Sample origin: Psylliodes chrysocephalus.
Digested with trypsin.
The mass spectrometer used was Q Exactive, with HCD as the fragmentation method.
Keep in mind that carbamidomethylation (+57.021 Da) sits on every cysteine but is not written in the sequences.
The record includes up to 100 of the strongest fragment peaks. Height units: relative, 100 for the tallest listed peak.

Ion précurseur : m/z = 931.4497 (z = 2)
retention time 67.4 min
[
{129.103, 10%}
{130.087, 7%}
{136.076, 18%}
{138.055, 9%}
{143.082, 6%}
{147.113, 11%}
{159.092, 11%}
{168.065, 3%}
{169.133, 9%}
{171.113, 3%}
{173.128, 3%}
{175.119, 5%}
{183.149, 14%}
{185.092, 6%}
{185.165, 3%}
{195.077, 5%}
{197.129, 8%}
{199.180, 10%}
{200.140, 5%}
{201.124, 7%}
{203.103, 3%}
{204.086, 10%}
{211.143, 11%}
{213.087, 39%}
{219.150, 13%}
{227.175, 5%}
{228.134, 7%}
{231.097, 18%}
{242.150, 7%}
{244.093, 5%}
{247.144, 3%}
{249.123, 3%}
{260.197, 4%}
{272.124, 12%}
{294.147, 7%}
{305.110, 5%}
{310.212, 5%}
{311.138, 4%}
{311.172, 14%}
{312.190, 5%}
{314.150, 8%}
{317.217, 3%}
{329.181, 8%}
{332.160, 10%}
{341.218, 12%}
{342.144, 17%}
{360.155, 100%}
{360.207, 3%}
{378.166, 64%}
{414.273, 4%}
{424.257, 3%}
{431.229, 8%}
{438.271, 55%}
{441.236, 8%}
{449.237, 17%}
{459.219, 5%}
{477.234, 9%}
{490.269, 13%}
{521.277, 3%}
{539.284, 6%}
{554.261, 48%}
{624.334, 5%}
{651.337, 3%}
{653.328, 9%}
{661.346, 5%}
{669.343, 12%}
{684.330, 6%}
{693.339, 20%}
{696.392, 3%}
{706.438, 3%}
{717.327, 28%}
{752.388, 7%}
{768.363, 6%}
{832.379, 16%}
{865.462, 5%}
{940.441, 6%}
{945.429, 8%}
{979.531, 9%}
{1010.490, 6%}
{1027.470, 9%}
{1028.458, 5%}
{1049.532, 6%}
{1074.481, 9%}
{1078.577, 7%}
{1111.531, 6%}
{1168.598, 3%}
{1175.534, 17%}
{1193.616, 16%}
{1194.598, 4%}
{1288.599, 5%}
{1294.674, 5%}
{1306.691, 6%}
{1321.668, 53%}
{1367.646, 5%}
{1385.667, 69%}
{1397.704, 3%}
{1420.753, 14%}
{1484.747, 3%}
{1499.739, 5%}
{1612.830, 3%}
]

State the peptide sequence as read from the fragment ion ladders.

Neutral precursor mass: 1860.885 Da, from m/z 931.4497 at charge 2+.

Beginning at water plus a proton (19.018), read the y ions from the C-terminus:
y1 147.113: +128.095 = K
y2 294.147: +147.034 = M(+15.99)
y4 554.261: +260.114 = a gap, perhaps L/I + M(+15.99), or P + Y
y5 717.327: +163.066 = Y
y7 945.429: +228.102 = a gap, perhaps D + L/I, or E + V, or M + P, or N + N
y8 1074.481: +129.052 = E
y9 1175.534: +101.053 = T
y10 1288.599: +113.065 = L/I
y11 1385.667: +97.068 = P
y12 1484.747: +99.080 = V
Final y -> MH+: 377.15 = residues not identified by this step

b ladder as read from the N-terminus, with a proton (1.007) as the base:
b2 231.097: +230.090 = a gap, perhaps E + T, or M + V
b3 378.166: +147.069 = F
b4 477.234: +99.068 = V

So far the sequence reads (230.090 Da)FVPLTE(228.102 Da)Y(260.114 Da)M(+15.99)K, with masses in place of the unread parts. L stands for leucine or isoleucine, which have the same mass.

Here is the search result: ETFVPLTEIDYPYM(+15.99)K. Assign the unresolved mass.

230.090: ET, 230.090 by calculation
228.102: ID, 228.111 by calculation
260.114: PY, 260.116 by calculation
The peptide's calculated mass is 1860.886 Da.

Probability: 0.99
Peak assignments:
* 360.155 = b3-H2O
* 1385.667 = y11
* 378.166 = b3
* 1321.668 = y11-CH4SO
* 554.261 = y4
* 213.087 = b2-H2O
* 717.327 = y5
* 693.339 = y11²⁺
* 136.076 = Y immonium
* 231.097 = b2
* 1175.534 = y9
* 449.237 = a4
* 183.149 = int PL-CO
* 219.150 = int FV-CO
* 490.269 = y4-CH4SO
* 669.343 = int PLTEID
* 211.143 = int PL
* 147.113 = y1
* 129.103 = y1-H2O
* 653.328 = y5-CH4SO
* 477.234 = b4
* 169.133 = int VP-CO
* 1074.481 = y8
* 441.236 = int PLTE
* 945.429 = y7
* 197.129 = int VP
* 294.147 = y2
* 130.087 = y1-NH3
* 1111.531 = y9-CH4SO
* 684.330 = y11-H2O²⁺
* 1367.646 = y11-H2O
* 1288.599 = y10
* 310.212 = int VPL
* 459.219 = b4-H2O
* 312.190 = int PLT
* 247.144 = int FV
* 249.123 = int TF
* 1484.747 = y12
* 203.103 = a2